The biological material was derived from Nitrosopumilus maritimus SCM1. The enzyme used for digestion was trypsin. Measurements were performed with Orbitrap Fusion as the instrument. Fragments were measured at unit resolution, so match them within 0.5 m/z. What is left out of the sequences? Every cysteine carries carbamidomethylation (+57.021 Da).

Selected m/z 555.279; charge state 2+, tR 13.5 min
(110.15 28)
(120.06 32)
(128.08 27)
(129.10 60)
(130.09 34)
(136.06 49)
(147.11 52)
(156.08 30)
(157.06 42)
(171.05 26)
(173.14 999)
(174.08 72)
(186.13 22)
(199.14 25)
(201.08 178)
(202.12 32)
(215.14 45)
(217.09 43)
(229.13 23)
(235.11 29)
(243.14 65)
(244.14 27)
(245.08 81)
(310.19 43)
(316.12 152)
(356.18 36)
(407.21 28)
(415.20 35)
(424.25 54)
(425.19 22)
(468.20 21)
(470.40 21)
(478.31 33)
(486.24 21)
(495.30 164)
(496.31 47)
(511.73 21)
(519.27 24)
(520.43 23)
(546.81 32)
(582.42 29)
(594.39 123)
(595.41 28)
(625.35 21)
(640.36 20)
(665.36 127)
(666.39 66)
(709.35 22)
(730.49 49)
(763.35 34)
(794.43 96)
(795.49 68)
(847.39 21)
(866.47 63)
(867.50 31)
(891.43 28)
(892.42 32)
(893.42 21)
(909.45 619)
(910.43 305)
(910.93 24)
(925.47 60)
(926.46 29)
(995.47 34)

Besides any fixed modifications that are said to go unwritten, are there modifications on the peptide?
Modifications to report: none.

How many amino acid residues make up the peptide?
Its length is 10 residues.

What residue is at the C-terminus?
Lysine (K)

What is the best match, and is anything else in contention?
SIDEAVANYK [99%]

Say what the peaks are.
129.10 [y1-H2O] | 136.06 [Imm-Y] | 147.11 [y1] | 173.14 [a2] | 201.08 [b2] | 310.19 [y2] | 316.12 [b3] | 407.21 [y3-NH3] | 424.25 [y3] | 478.31 [y4-NH3] | 495.30 [y4] | 496.31 [y4 iso1] | 511.73 [y9^2] | 594.39 [y5] | 595.41 [y5 iso1] | 665.36 [y6] | 666.39 [y6 iso1] | 794.43 [y7] | 891.43 [y8-H2O] | 892.42 [y8-NH3] | 893.42 [y8-NH3 iso1] | 909.45 [y8] | 910.43 [y8 iso1]

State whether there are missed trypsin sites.
Missed cleavages: none.

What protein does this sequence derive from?
GRAM domain-containing protein (Nmar_1532, A9A4X4), residues 97 to 106.